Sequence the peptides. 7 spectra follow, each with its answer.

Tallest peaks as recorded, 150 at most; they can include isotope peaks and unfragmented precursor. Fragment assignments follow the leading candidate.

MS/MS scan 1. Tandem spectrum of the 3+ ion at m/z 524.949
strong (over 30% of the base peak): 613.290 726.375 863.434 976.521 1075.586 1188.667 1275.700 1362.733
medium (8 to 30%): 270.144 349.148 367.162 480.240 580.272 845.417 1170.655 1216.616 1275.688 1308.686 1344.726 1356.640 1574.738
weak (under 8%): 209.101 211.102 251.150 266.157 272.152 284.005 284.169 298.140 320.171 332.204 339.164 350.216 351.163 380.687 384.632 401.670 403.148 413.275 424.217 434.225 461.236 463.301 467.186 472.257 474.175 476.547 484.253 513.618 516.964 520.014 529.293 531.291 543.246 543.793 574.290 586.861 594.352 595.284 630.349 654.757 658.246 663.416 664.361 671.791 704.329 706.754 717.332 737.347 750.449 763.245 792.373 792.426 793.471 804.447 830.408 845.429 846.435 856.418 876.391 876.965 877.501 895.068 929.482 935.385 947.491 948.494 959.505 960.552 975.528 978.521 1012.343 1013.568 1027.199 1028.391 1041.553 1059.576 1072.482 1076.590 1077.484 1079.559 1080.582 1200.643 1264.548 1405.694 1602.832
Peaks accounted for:
m/z 284.169: y2 +HK
m/z 484.253: y4 +EA
m/z 613.290: y5 +E
m/z 726.375: y6 +I
m/z 863.434: y7 +H
m/z 976.521: y8 +L
m/z 1075.586: y9 +V
m/z 1188.667: y10 +L
m/z 1275.700: y11 +S
m/z 1362.733: y12 +S
m/z 298.140: b3 +(pyro)-QVS
m/z 960.552: b9
m/z 595.284: y5-H2O
m/z 845.429: y7-H2O
m/z 529.293: y9-H2O++
m/z 1170.655: y10-H2O
m/z 1344.726: y12-H2O
m/z 367.162: b4-H2O
m/z 480.240: b5-H2O
m/z 472.257: b9-NH3++
m/z 270.144: a3
m/z 209.101: int(AH)
m/z 251.150: int(LH)
m/z 350.216: int(VLH)
m/z 413.275: int(SLVL)
m/z 463.301: int(LVLH)
m/z 467.186: int(EEAH)
m/z 846.435: y7-H2O M+1
m/z 1076.590: y9 M+1
Candidate: (pyro)-QVSSLVLHIEEAHK (confidence 99%)

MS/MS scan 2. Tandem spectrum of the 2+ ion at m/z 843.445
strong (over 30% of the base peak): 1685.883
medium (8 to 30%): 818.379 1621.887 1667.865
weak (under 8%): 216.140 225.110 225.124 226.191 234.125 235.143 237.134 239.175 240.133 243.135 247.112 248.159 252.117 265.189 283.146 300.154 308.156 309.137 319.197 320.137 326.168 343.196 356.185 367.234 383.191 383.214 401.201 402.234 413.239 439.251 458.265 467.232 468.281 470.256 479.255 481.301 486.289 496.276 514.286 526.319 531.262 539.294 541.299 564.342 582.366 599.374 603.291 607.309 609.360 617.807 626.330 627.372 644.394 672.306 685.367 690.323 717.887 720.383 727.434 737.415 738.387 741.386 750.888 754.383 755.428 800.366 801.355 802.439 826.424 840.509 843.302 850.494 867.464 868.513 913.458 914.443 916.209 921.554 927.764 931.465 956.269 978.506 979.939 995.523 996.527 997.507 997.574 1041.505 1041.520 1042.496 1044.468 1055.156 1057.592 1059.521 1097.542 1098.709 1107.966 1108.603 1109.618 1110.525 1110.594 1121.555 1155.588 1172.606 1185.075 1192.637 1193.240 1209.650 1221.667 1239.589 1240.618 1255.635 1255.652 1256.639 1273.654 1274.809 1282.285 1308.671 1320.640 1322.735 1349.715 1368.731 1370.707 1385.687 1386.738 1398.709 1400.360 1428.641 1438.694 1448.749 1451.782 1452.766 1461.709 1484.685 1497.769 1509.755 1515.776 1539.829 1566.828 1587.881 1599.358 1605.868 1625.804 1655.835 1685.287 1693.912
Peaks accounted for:
m/z 248.159: y2 +TK
m/z 319.197: y3 +A
m/z 603.291: y5 +HM(ox)
m/z 690.323: y6 +S
m/z 818.379: y7 +Q
m/z 931.465: y8 +I
m/z 1059.521: y9 +Q
m/z 1172.606: y10 +L
m/z 1273.654: y11 +T
m/z 1386.738: y12 +L
m/z 1515.776: y13 +E
m/z 300.154: b3 +GIE
m/z 413.239: b4 +L
m/z 514.286: b5 +T
m/z 627.372: b6 +L
m/z 755.428: b7 +Q
m/z 868.513: b8 +I
m/z 402.234: y4-CH4SO
m/z 539.294: y5-CH4SO
m/z 672.306: y6-H2O
m/z 754.383: y7-CH4SO
m/z 800.366: y7-H2O
m/z 801.355: y7-NH3
m/z 867.464: y8-CH4SO
m/z 913.458: y8-H2O
m/z 914.443: y8-NH3
m/z 995.523: y9-CH4SO
m/z 1041.505: y9-H2O
m/z 1042.496: y9-NH3
m/z 1108.603: y10-CH4SO
m/z 1155.588: y10-NH3
m/z 1209.650: y11-CH4SO
m/z 1255.635: y11-H2O
m/z 1322.735: y12-CH4SO
m/z 1368.731: y12-H2O
m/z 1451.782: y13-CH4SO
m/z 1497.769: y13-H2O
m/z 496.276: b5-H2O
m/z 609.360: b6-H2O
m/z 737.415: b7-H2O
m/z 850.494: b8-H2O
m/z 486.289: a5
m/z 599.374: a6
m/z 727.434: a7
m/z 1685.883: precursor
m/z 225.124: int(IE-H2O)
m/z 243.135: int(IE)
m/z 343.196: int(TLQ)
m/z 1256.639: y11-H2O M+1
Candidate: GIELTLQIQSHM(ox)ATK (confidence 99%)

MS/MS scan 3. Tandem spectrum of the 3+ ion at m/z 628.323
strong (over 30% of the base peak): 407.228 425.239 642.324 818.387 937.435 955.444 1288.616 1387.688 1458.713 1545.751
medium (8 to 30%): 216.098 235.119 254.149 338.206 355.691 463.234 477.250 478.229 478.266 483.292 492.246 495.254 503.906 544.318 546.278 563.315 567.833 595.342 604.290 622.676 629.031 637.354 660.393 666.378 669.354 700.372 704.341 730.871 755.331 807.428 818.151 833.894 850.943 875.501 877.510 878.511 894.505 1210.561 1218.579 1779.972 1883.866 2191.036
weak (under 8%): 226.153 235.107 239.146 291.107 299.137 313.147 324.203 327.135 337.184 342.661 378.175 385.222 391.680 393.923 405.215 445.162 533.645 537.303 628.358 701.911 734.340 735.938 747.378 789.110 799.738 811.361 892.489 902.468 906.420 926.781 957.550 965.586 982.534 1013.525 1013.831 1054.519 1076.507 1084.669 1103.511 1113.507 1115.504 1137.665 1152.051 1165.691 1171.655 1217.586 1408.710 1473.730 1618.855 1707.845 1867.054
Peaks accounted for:
m/z 546.278: y4
m/z 818.387: y7 +SQG
m/z 955.444: y8 +H
m/z 478.229: y8++
m/z 1054.519: y9 +V
m/z 1217.586: y10 +Y
m/z 1288.616: y11 +A
m/z 1387.688: y12 +V
m/z 1458.713: y13 +A
m/z 1545.751: y14 +S
m/z 338.206: b3 +(pyro)-QIL
m/z 425.239: b4 +S
m/z 595.342: b6 +AV
m/z 666.378: b7 +A
m/z 669.354: b13++
m/z 937.435: y8-H2O
m/z 407.228: b4-H2O
m/z 478.266: b5-H2O
m/z 216.098: int(SQ)
m/z 235.107: int(AY)
m/z 405.215: int(AVAY)
Candidate: (pyro)-QILSAVAYVHSQGYAHR (confidence 99%)

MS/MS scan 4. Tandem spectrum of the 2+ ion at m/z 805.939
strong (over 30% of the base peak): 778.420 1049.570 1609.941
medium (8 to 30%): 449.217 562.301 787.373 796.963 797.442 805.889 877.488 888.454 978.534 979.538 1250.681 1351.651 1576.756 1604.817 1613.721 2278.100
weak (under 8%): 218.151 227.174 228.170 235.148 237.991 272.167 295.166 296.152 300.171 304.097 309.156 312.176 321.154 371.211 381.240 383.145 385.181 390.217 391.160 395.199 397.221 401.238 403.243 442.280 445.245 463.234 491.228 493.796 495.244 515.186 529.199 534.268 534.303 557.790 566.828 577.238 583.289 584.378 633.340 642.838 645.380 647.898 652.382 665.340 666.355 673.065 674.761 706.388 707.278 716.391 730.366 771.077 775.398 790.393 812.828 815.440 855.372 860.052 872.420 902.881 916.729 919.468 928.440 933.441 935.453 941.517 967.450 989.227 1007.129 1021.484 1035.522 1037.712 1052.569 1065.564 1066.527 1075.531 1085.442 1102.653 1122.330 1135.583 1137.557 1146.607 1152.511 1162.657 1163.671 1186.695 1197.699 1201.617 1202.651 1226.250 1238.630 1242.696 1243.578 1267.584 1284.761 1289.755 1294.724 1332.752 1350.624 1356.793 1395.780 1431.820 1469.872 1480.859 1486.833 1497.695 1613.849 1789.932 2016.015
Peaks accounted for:
m/z 395.199: y3 +GYR
m/z 665.340: y6 +QAA
m/z 778.420: y7 +I
m/z 877.488: y8 +V
m/z 978.534: y9 +T
m/z 1049.570: y10 +A
m/z 1162.657: y11 +I
m/z 449.217: b3 +VYW
m/z 562.301: b4 +I
m/z 633.340: b5 +A
m/z 321.154: y2-NH3
m/z 666.355: y12-NH3++
m/z 815.440: b7-H2O
m/z 534.303: a4
m/z 463.234: int(YWI)
m/z 534.268: int(YWIA)
Candidate: VYWIATVIQAAGYR (confidence 99%)

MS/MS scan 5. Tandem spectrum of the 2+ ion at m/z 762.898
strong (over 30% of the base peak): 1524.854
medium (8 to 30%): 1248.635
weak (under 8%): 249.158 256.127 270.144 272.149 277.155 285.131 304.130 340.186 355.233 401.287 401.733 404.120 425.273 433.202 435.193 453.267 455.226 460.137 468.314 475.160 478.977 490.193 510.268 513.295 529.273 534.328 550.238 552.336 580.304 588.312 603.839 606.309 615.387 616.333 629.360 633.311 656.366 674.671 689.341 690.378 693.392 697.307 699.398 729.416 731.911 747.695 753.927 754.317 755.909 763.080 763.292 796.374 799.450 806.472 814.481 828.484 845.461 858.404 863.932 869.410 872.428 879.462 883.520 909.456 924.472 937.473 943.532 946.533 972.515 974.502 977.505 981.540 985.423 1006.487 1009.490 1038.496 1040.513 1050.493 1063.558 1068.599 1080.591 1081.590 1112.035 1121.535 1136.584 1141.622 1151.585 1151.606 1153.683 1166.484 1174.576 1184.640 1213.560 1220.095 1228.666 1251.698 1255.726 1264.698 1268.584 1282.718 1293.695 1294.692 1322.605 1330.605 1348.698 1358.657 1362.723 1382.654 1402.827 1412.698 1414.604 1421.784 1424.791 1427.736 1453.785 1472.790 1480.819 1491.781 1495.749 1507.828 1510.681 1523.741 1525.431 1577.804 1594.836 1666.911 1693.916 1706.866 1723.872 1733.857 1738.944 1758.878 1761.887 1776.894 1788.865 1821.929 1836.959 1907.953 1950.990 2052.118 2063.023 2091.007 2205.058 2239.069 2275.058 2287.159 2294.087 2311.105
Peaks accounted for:
m/z 550.238: y5
m/z 697.307: y6 +F
m/z 796.374: y7 +V
m/z 909.456: y8 +I
m/z 1038.496: y9 +E
m/z 1151.585: y10 +L
m/z 1248.635: y11 +P
m/z 277.155: b2 +LY
m/z 616.333: b5 +PLE
m/z 729.416: b6 +I
m/z 828.484: b7 +V
m/z 633.311: y6-CH4SO
m/z 845.461: y8-CH4SO
m/z 974.502: y9-CH4SO
m/z 1184.640: y11-CH4SO
m/z 249.158: a2
Candidate: LYPLEIVFGM(ox)NGR (confidence 90%)

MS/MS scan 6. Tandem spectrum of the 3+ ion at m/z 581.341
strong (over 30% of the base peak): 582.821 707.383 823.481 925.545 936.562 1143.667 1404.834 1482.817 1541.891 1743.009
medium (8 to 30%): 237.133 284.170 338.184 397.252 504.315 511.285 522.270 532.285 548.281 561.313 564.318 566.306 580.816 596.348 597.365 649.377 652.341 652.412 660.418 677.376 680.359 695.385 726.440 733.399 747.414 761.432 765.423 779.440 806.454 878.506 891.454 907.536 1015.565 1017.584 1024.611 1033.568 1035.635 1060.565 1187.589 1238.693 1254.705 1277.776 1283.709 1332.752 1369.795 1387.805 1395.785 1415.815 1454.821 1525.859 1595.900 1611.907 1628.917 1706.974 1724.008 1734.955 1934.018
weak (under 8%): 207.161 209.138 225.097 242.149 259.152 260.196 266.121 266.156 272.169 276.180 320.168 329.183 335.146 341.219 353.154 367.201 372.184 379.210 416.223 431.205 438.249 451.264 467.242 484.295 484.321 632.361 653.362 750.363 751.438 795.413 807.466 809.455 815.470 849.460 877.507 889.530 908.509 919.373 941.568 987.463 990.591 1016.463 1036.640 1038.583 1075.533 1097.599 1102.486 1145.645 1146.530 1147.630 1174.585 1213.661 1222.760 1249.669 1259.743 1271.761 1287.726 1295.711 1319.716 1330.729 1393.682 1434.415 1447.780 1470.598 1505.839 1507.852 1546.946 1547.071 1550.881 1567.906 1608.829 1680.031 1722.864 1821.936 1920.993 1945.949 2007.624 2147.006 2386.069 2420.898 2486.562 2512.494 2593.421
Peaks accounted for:
m/z 260.196: y2 +LK
m/z 504.315: y4 +PF
m/z 660.418: y5 +R
m/z 823.481: y6 +Y
m/z 936.562: y7 +L
m/z 1035.635: y8 +V
m/z 1404.834: y11 +QLQ
m/z 1541.891: y12 +H
m/z 1628.917: y13 +S
m/z 338.184: b3 +LSH
m/z 707.383: b6 +QLQ
m/z 806.454: b7 +V
m/z 1238.693: b10 +LYR
m/z 1482.817: b12 +PF
m/z 1595.900: b13 +L
m/z 1259.743: y10-NH3
m/z 1387.805: y11-NH3
m/z 1611.907: y13-NH3
m/z 320.168: b3-H2O
m/z 561.313: b5-H2O
m/z 451.264: b8-H2O++
m/z 733.399: b12-NH3++
m/z 1454.821: a12
m/z 1567.906: a13
m/z 335.146: int(SHQ-H2O)
m/z 341.219: int(LQV)
m/z 353.154: int(SHQ)
m/z 379.210: int(HQL)
m/z 1036.640: y8 M+1
Candidate: LSHQLQVLYRPFLK (confidence 99%)

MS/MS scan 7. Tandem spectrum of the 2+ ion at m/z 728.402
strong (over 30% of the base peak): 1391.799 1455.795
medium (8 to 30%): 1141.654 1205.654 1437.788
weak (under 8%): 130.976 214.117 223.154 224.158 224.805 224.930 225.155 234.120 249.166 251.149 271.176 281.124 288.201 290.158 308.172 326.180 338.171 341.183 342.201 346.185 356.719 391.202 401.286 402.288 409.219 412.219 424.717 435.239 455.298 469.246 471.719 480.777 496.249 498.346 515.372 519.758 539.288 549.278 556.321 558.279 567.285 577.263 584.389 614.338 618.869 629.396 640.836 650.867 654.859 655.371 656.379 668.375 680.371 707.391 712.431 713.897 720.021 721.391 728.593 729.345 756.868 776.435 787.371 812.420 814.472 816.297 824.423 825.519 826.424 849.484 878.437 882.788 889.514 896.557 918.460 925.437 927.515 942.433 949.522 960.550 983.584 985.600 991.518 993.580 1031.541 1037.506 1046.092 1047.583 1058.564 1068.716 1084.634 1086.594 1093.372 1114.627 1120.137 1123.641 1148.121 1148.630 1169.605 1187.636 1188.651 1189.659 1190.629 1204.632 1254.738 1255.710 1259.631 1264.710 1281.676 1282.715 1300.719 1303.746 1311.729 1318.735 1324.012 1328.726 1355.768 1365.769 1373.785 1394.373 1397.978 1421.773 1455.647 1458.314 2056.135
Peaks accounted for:
m/z 288.201: y2 +LR
m/z 401.286: y3 +L
m/z 629.396: y5 +DL
m/z 776.435: y6 +M(ox)
m/z 889.514: y7 +I
m/z 960.550: y8 +A
m/z 480.777: y8++
m/z 1047.583: y9 +S
m/z 1148.630: y10 +T
m/z 1205.654: y11 +G
m/z 1318.735: y12 +I
m/z 251.149: b2 +HI
m/z 308.172: b3 +G
m/z 409.219: b4 +T
m/z 496.249: b5 +S
m/z 567.285: b6 +A
m/z 680.371: b7 +I
m/z 942.433: b9 +M(ox)D
m/z 471.719: b9++
m/z 1281.676: b12 +LLL
m/z 271.176: y2-NH3
m/z 712.431: y6-CH4SO
m/z 825.519: y7-CH4SO
m/z 896.557: y8-CH4SO
m/z 983.584: y9-CH4SO
m/z 1084.634: y10-CH4SO
m/z 1141.654: y11-CH4SO
m/z 1187.636: y11-H2O
m/z 1254.738: y12-CH4SO
m/z 1300.719: y12-H2O
m/z 650.867: y12-H2O++
m/z 290.158: b3-H2O
m/z 549.278: b6-H2O
m/z 878.437: b9-CH4SO
m/z 991.518: b10-CH4SO
m/z 1037.506: b10-H2O
m/z 223.154: a2
m/z 539.288: a6
m/z 1455.795: precursor
m/z 342.201: int(DLL)
m/z 224.158: a2 M+1
Candidate: HIGTSAIM(ox)DLLLR (confidence 95%)

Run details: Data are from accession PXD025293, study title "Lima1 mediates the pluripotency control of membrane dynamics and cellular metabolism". organism=Mus musculus. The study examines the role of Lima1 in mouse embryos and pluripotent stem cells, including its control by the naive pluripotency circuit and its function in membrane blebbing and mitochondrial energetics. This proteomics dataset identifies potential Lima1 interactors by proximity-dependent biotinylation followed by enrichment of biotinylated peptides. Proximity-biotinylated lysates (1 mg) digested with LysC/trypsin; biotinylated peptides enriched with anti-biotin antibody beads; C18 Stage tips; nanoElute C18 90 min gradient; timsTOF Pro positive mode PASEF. Peptides were generated by digestion with trypsin. Recorded on timsTOF Pro. These are deconvoluted peaks, so an ion of higher charge, the precursor included, can appear at its 1+ m/z.